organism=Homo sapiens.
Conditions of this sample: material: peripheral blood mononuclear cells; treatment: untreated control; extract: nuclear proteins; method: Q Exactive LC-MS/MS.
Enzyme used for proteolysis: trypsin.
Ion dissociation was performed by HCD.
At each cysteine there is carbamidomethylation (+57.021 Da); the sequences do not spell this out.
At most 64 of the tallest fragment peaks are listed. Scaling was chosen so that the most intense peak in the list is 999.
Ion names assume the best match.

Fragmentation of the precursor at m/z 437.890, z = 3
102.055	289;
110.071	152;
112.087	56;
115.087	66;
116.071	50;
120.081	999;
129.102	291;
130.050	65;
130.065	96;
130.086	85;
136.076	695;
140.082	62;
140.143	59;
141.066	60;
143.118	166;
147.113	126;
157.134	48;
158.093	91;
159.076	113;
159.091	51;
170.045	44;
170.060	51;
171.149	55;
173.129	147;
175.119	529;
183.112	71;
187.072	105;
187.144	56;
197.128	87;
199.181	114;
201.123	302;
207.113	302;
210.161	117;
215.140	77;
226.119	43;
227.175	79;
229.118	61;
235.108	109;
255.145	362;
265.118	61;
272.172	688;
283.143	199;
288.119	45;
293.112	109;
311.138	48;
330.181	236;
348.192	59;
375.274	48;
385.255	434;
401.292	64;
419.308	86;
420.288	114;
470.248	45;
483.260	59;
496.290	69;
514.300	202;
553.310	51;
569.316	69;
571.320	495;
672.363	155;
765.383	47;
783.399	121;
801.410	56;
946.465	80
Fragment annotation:
- 102.06: immonium E
- 112.09: immonium R-NH3
- 120.08: immonium F
- 136.08: immonium Y
- 141.07: int. TG-H2O
- 158.09: y1-NH3
- 159.08: int. TG
- 173.13: a2
- 175.12: y1
- 183.11: b2-H2O
- 187.07: int. GE
- 201.12: b2
- 207.11: int. SF-CO
- 235.11: int. SF
- 255.15: y2-NH3
- 265.12: int. YE-CO
- 272.17: y2
- 283.14: int. FY-CO
- 288.12: int. ETG
- 293.11: int. YE
- 311.14: int. FY
- 330.18: b3-H2O
- 348.19: b3
- 385.26: y3
- 496.29: y4-H2O
- 514.30: y4
- 553.31: y5-H2O
- 571.32: y5
- 672.36: y6
- 783.40: y7-H2O
- 801.41: y7
- 946.47: y8-H2O
Proposed sequence: LSFYETGEIPR
Certainty: 99%
Modified residues: none | Molecular formula: C60H90N14O19 | From protein: Nucleolar protein 56 (NOP56, O00567) | Observed mass: 1310.648 Da | Order not fixed by the main ion series: L1-S2